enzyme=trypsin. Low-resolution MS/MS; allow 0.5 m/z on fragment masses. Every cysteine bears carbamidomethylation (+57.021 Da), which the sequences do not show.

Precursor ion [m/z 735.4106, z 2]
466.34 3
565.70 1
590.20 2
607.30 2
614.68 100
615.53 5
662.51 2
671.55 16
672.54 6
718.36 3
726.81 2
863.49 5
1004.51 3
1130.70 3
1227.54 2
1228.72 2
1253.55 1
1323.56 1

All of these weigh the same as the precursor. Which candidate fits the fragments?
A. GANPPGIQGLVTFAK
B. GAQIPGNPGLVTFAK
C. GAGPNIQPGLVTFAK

A

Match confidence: firm
Annotated peaks: 863.49 -> y8 | 1130.70 -> y11 | 1227.54 -> y12 | 614.68 -> y12^2+ | 671.55 -> y13^2+ | 607.30 -> b7 | 1004.51 -> b11 | 590.20 -> b7-17 | 1228.72 -> y12 isotope